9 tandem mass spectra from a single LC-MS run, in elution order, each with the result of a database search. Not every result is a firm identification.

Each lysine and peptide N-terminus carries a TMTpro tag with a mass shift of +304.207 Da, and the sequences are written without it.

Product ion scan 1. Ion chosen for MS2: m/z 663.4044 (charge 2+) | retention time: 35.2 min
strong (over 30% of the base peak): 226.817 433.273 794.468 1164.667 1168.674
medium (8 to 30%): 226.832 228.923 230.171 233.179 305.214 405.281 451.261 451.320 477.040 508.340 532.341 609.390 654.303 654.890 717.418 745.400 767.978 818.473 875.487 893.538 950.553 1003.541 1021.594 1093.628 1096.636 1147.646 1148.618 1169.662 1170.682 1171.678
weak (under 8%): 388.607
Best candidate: QVASQGK
Chance of being right: 0.40
Other contenders: none of these, probability 0.60
Fragment ions:
cleaved tag	305.214
a1	405.281
b1	433.273
y1	451.320
y2	508.340
b2	532.341
p-NH3(2+)	654.890
y5	794.468
b5	818.473
b6	875.487
y6	893.538

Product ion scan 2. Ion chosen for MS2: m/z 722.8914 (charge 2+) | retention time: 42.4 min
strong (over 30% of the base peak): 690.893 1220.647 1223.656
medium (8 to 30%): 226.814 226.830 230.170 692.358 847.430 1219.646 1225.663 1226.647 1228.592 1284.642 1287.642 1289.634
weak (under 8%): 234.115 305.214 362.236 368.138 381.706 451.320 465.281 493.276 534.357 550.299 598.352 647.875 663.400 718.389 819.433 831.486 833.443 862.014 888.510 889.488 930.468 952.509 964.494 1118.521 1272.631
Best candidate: GMGPAEM(+15.99)K
Chance of being right: 0.90
Formula: C49[13C]14H107N11[15N]4O18S2 | Theoretical neutral mass: 1443.7711 Da | Bond coverage: 6 of 7 | Source protein: Serine hydroxymethyltransferase (glyA, Q6MLK1) | Taxon: Bdellovibrio bacteriovorus | Stretches of unproven order: P4-A5
Fragment ions:
cleaved tag	305.214
b1	362.236
y1	451.320
a2	465.281
b2	493.276
y2-CH4SO	534.357
b3	550.299
y2	598.352
y3-CH4SO	663.400
p-CH4SO(2+)	690.893
b5	718.389
a6	819.433
y5-CH4SO	831.486
b6	847.430
y6-CH4SO	888.510
b7-CH4SO	930.468
y6	952.509

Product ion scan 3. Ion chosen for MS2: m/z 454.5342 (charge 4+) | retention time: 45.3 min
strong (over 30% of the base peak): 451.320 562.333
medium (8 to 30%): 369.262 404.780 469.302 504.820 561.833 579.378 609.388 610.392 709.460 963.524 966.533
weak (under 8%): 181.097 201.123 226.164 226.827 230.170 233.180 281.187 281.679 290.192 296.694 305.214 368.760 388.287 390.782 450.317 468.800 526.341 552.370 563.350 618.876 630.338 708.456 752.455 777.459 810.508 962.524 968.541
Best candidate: KAEADIQK
Chance of being right: 0.99
Formula: C62[13C]21H142N14[15N]6O23 | Theoretical neutral mass: 1814.1083 Da | Bond coverage: 7 of 7 | Source protein: Ribosome-recycling factor (frr, P61302) | Taxon: Bdellovibrio bacteriovorus | Stretches of unproven order: none
Fragment ions:
y1(2+)	226.164
y2-NH3(2+)	281.679
y2(2+)	290.192
cleaved tag	305.214
b1(2+)	369.262
b2(2+)	404.780
y1	451.320
b3(2+)	469.302
b4(2+)	504.820
b5(2+)	562.333
y2	579.378
b6(2+)	618.876

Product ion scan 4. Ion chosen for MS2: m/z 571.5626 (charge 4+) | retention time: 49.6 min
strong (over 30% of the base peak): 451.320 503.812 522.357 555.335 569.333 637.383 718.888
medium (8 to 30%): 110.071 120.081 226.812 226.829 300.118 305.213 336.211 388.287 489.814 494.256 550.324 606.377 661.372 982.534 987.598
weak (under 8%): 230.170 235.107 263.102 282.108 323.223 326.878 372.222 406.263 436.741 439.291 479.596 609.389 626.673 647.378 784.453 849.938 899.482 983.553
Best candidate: unassigned

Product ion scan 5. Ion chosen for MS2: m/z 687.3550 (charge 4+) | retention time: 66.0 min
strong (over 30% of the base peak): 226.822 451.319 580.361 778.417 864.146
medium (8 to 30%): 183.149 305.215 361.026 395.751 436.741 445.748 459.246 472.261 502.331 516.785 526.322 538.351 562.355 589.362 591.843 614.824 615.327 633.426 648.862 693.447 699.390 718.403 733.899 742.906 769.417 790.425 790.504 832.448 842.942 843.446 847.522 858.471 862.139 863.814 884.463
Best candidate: VNAENTWM(+15.99)SGPQYGTPIEK
Chance of being right: 0.90
Formula: C109[13C]14H190N26[15N]4O38S | Theoretical neutral mass: 2745.3929 Da | Bond coverage: 7 of 18 | Source protein: Outer membrane protein beta-barrel domain-containing protein (Bd1542, Q6MMT1) | Taxon: Bdellovibrio bacteriovorus | Stretches of unproven order: V1-A3, T6-T15
Fragment ions:
cleaved tag	305.215
y4(2+)	395.751
y1	451.319
y2-H2O	562.355
y2	580.361
b3	589.362
y3	693.447
b4	718.403
y4	790.504
b5	832.448

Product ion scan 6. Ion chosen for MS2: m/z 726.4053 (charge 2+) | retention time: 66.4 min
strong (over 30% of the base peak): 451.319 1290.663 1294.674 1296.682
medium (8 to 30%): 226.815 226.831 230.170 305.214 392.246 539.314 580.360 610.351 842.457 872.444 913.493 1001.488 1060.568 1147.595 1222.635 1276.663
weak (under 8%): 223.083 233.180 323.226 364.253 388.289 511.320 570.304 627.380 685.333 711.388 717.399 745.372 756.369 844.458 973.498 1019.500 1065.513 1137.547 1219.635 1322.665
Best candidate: SFADFEK
Chance of being right: 0.98
Formula: C55[13C]14H104N10[15N]4O19 | Theoretical neutral mass: 1450.7953 Da | Bond coverage: 5 of 6 | Source protein: 3-hydroxy-3-methylglutaryl coenzyme A reductase (Bd1627, Q6MMK1) | Taxon: Bdellovibrio bacteriovorus | Stretches of unproven order: D4-F5
Fragment ions:
cleaved tag	305.214
a1	364.253
b1	392.246
y1	451.319
a2	511.320
b2	539.314
y2	580.360
b3	610.351
p-H2O(2+)	717.399
y4	842.457
b5	872.444
y5	913.493
a6	973.498
b6	1001.488
y6	1060.568

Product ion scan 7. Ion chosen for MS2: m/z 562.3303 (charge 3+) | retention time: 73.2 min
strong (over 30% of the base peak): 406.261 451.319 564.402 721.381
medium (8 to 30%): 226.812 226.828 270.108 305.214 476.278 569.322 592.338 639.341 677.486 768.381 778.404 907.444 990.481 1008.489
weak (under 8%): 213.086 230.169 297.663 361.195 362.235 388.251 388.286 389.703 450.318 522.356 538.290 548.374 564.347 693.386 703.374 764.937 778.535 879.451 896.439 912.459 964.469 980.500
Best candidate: TWEGETLLK
Chance of being right: 0.99
Formula: C65[13C]14H127N13[15N]4O22 | Theoretical neutral mass: 1683.9693 Da | Bond coverage: 8 of 8 | Source protein: Probable ATP-binding protein YbiT (Bd3637, Q6MHB3) | Taxon: Bdellovibrio bacteriovorus | Stretches of unproven order: none
Fragment ions:
cleaved tag	305.214
b1	406.261
y1	451.319
a2	564.347
y2	564.402
b2	592.338
y3	677.486
a3	693.386
b3-H2O	703.374
b3	721.381
b4	778.404
y4	778.535
a5	879.451
b5	907.444
a6	980.500
b6-H2O	990.481
b6	1008.489

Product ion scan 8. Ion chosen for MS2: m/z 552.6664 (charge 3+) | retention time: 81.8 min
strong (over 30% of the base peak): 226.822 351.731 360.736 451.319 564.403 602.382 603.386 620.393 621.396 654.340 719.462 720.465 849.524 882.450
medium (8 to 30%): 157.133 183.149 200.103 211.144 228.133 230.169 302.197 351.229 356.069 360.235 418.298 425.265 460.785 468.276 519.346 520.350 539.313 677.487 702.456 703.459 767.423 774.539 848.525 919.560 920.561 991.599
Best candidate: YADLDPLLK
Chance of being right: 0.99
Formula: C65[13C]14H128N12[15N]4O21 | Theoretical neutral mass: 1654.9791 Da | Bond coverage: 8 of 8 | Source protein: Biopolymer transporter ExbD (Bd0418, Q6MQP2) | Taxon: Bdellovibrio bacteriovorus | Stretches of unproven order: none
Fragment ions:
y1	451.319
b1	468.276
b2	539.313
y2	564.403
b3	654.340
y3	677.487
b4	767.423
y4	774.539
b5	882.450

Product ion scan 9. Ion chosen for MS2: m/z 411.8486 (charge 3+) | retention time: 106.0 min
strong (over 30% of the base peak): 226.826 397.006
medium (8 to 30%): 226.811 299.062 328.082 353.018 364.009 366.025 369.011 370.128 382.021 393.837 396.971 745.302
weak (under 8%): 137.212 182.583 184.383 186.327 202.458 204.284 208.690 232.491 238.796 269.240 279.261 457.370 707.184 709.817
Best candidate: none found

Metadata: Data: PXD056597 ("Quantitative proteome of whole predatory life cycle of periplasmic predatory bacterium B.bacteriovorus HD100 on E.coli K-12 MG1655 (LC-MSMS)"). Sample source (organism): Bdellovibrio bacteriovorus HD100. Recorded for this sample: strain: HD100 and K-12 MG1655; material: cell pellet; genotype: wild type; medium: Ca/HEPES buffer. The protein sample was treated with trypsin for digestion. Instrument = Orbitrap Fusion Lumos.